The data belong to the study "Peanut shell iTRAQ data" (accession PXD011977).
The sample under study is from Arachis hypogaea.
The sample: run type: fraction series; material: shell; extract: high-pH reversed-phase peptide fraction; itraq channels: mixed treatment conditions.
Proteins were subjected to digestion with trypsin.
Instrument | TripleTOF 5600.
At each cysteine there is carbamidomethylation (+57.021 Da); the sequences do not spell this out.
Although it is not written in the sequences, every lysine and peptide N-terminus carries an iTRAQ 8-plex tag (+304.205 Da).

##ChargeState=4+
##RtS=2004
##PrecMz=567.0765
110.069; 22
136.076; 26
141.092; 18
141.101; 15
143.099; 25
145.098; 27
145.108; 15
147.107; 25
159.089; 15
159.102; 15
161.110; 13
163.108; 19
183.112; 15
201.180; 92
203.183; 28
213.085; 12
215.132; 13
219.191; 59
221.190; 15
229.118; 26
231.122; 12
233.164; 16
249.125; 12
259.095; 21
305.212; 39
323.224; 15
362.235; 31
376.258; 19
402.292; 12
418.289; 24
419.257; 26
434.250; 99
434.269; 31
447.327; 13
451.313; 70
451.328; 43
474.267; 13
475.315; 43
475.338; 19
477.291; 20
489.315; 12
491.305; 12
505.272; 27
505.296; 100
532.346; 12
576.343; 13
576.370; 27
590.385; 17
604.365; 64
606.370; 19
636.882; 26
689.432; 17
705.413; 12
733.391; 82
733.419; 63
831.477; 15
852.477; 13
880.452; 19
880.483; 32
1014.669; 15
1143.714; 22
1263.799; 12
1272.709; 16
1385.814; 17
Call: EAVEFIEEMKK (high, 99%)
Modifications: only the fixed ones | Elemental formula: C81[13C]21H169N22[15N]3O29S | Theoretical neutral mass: 2264.2854 Da | Intensity explained: 38% | Cleavages seen: 9 of 10 | Residues the ladder does not order: M9-K10
Peak identities: 305.21: intact tag, 434.25: b1, 451.31: y1, 477.29: a2, 505.30: b2, 576.37: a3, 604.37: b3, 636.88: y5++, 705.41: a4, 733.39: b4, 831.48: y8++, 852.48: a5, 880.48: b5, 1014.67: y3, 1143.71: y4, 1385.81: y6